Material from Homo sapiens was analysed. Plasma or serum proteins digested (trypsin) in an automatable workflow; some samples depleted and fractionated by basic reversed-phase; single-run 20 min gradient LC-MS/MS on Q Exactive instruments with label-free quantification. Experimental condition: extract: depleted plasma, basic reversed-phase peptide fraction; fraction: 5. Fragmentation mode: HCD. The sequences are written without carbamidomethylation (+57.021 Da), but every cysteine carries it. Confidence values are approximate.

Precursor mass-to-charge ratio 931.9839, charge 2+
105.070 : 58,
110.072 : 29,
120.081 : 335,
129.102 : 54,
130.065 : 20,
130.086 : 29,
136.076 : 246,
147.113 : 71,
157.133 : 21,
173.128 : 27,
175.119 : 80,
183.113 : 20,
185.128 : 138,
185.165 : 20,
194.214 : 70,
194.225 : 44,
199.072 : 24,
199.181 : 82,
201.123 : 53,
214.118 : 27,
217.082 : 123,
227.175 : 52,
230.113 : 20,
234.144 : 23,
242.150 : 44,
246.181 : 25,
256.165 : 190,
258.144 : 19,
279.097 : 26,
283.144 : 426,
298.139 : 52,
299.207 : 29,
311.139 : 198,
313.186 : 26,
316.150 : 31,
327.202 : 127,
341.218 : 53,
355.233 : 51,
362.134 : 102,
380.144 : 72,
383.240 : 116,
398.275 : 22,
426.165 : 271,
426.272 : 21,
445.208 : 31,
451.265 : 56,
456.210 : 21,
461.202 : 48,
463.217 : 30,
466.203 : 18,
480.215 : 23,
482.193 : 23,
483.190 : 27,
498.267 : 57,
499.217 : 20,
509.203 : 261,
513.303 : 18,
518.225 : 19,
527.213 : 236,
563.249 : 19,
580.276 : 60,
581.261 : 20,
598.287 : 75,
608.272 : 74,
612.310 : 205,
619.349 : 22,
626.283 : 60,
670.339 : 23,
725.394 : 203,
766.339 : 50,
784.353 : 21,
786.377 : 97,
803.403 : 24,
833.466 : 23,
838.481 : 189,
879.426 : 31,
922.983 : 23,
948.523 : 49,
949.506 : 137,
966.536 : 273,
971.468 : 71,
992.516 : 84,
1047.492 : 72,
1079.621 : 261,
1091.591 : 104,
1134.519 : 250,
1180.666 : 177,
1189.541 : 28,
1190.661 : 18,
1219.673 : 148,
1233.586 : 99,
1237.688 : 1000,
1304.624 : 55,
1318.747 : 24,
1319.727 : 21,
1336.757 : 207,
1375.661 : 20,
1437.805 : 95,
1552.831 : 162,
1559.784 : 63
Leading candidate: FYDTVGTIQLINDHVK
Match probability: 99%
Competing matches: none close
Elemental formula: C85H131N21O26 | From protein: Kallistatin (SERPINA4, P29622) | Protein's organism: Homo sapiens | Order taken from the database: F1-Y2
Fragment ions: 147.113 [y1]; 246.181 [y2]; 383.240 [y3]; 498.267 [y4]; 612.310 [y5]; 725.394 [y6]; 838.481 [y7]; 966.536 [y8]; 1079.621 [y9]; 1180.666 [y10]; 1237.688 [y11]; 619.349 [y11^2]; 1336.757 [y12]; 1437.805 [y13]; 1552.831 [y14]; 311.139 [b2]; 426.165 [b3]; 527.213 [b4]; 626.283 [b5]; 784.353 [b7]; 129.102 [y1-H2O]; 130.086 [y1-NH3]; 948.523 [y8-H2O]; 949.506 [y8-NH3]; 1219.673 [y11-H2O]; 1318.747 [y12-H2O]; 1319.727 [y12-NH3]; 509.203 [b4-H2O]; 608.272 [b5-H2O]; 766.339 [b7-H2O]; 879.426 [b8-H2O]; 283.144 [a2]; 499.217 [a4]; 598.287 [a5]; 922.983 [p-H2O^2]; 173.128 [TV-CO internal]; 183.113 [TV-H2O internal]; 199.072 [DT-H2O internal]; 199.181 [LI-CO internal]; 201.123 [TV internal]; 217.082 [DT internal]; 227.175 [LI internal]; 242.150 [IQ internal]; 258.144 [TVG internal]; 279.097 [YD internal]; 298.139 [DTV-H2O internal]; 316.150 [DTV internal]; 341.218 [LIN internal]; 355.233 [IQL internal]; 362.134 [YDT-H2O internal]; 380.144 [YDT internal]; 466.203 [NDHV internal]; 110.072 [H immonium]; 120.081 [F immonium]; 136.076 [Y immonium]